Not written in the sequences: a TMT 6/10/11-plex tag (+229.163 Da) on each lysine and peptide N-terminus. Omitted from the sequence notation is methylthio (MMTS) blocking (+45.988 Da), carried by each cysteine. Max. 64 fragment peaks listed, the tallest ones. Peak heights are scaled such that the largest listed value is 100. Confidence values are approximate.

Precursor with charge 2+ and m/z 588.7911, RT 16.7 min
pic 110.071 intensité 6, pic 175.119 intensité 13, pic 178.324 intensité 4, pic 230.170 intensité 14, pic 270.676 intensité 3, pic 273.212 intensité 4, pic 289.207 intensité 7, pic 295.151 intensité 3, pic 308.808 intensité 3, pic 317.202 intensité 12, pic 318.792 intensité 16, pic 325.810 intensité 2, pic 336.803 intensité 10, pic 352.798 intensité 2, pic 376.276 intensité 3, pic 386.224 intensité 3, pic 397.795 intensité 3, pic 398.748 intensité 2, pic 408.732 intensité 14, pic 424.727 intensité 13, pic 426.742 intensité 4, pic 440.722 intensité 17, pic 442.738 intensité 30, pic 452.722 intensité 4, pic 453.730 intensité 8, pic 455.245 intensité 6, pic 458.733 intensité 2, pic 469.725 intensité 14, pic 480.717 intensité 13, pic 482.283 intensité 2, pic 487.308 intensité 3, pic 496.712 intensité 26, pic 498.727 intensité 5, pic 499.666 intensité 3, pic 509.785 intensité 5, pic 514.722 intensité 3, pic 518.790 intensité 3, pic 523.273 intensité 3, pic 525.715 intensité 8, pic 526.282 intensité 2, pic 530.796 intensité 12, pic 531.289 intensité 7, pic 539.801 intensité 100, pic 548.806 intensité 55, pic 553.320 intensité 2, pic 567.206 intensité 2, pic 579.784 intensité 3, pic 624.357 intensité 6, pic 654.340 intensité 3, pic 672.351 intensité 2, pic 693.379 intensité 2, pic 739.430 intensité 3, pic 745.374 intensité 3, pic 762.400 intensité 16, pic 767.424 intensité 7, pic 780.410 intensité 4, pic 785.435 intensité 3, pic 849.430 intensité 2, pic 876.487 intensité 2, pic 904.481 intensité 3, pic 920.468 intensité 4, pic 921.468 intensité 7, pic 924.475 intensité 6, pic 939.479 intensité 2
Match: SCSAAGLHR 90%
Modified residues: only the fixed ones
Molecular formula: C44[13C]4H82N15[15N]O14S2
Error: -5.6 ppm
Explained intensity: 13%
Bonds covered: 5 of 8
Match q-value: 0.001
Organism: Mus musculus
Precursor neutral mass: 1175.568 Da
Residues whose order the peaks leave open: C2-S3, G6-H8
Fragment assignments:
* 230.17 = tag ion
* 175.12 = y1
* 317.20 = b1
* 289.21 = a1
* 110.07 = imm. H
* 624.36 = y6
* 579.78 = parent-H2O²⁺
* 295.15 = y2-NH3
* 482.28 = y4
* 693.38 = y7-H2O
* 553.32 = y5

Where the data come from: The analysed material came from Mus musculus. Conditions of this sample: strain: C57BL/6J; material: quadriceps muscle; extract: TiO2 phosphopeptide enrichment (acetyl-lysine flow-through); sex: male; mixed groups: young, aged, aged + Corylin, pooled reference. Proteins were subjected to digestion with trypsin. Acquired on Orbitrap Fusion Lumos.